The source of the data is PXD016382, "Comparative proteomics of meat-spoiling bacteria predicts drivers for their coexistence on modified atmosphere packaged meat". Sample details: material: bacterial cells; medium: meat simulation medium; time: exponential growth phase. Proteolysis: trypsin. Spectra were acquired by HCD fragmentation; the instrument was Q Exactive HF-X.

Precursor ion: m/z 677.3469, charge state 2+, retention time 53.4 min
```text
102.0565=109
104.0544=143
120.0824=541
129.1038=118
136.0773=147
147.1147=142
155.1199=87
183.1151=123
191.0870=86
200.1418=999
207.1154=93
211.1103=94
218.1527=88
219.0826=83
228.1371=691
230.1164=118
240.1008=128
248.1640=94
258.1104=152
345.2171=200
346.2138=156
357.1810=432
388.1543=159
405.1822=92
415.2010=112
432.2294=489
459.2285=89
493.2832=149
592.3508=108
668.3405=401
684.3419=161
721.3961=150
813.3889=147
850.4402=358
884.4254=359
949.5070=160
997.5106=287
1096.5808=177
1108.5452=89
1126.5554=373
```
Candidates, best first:
1) QEFVEEVFGAAK (confidence 99%)
Modified residues: none
Formula: C62H92N14O20
Error: +13.3 ppm
Share of listed intensity explained: 50%
Ions assigned: y1 at 147.1147, y2 at 218.1527, y4 at 346.2138, y5 at 493.2832, y6 at 592.3508, y7 at 721.3961, y8 at 850.4402, y9 at 949.5070, y10 at 1096.5808, b2 at 258.1104, b3 at 405.1822, y1-H2O at 129.1038, y2-H2O at 200.1418, b2-H2O at 240.1008, b3-NH3 at 388.1543, a2 at 230.1164, prec-H2O²⁺ at 668.3405, imm(E) at 102.0565, imm(F) at 120.0824